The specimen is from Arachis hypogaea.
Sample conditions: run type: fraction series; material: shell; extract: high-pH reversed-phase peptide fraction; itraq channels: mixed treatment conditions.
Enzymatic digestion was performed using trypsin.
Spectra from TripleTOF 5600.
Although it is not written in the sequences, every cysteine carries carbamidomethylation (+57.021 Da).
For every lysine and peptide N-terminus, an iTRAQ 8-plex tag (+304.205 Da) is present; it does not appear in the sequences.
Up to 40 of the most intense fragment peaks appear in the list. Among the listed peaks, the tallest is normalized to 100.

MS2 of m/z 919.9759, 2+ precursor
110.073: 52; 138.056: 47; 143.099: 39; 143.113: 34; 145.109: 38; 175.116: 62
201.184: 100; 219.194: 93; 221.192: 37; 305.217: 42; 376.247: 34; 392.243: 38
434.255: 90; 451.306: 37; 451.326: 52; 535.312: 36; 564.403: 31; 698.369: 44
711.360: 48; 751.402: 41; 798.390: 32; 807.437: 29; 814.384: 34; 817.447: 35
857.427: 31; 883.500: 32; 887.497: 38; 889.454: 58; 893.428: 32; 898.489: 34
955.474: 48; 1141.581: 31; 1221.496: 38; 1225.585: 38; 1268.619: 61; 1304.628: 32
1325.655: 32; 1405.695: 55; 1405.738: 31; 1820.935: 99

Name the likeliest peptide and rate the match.
ETYWGNVNPIGER
Posterior probability: 99%
Could also be: none close

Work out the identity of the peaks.
| m/z | ion |
|---|---|
| 175.116 | y1 +R |
| 898.489 | y8 |
| 1141.581 | y10 +WG |
| 1304.628 | y11 +Y |
| 1405.695 | y12 +T |
| 434.255 | b1 +E |
| 535.312 | b2 +T |
| 698.369 | b3 +Y |
| 1268.619 | b8 |
| 305.217 | tag ion |

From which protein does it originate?
UDP-glucuronate decarboxylase (Ahy_B06g082082, A0A444YMX1), residues 244 to 256; it is shared, with other genes numbering 3.

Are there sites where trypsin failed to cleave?
Count: 0.

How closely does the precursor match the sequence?
Computed m/z 919.9706, giving +5.8 ppm error.